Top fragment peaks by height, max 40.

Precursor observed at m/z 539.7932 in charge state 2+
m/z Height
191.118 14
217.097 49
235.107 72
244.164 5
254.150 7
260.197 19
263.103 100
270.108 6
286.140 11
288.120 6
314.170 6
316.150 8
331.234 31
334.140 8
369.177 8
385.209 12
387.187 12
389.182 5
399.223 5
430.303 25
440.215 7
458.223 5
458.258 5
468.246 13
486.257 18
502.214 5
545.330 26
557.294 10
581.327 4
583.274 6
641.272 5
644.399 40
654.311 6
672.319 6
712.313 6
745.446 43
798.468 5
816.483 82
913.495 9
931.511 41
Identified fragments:
260.197  y2 +IK
331.234  y3 +A
430.303  y4 +V
545.330  y5 +D
644.399  y6 +V
745.446  y7 +T
816.483  y8 +A
931.511  y9 +D
263.103  b2 +FD
334.140  b3 +A
798.468  y8-H2O
913.495  y9-H2O
235.107  a2
270.108  int DAT-H2O
286.140  int DVA
288.120  int DAT
314.170  int VDV
316.150  int TVD
385.209  int VDVA
387.187  int DATV
399.223  int DVAI
Proposed sequence: FDATVDVAIK - near certain
Molecular formula: C49H79N11O16 | Calculated mass: 1077.5706 Da | Error: +1.1 ppm | Share of listed intensity explained: 75% | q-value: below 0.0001 | Precursor neutral mass: 1077.572 Da | Stretches of unproven order: I9-K10

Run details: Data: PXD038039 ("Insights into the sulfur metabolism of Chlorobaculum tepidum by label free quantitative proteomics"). Biological source: Chlorobaculum tepidum TLS. Recorded for this sample: material: whole cell lysate; time: 20 hours post incubation. Enzyme used for proteolysis: trypsin. The method of fragmentation was HCD.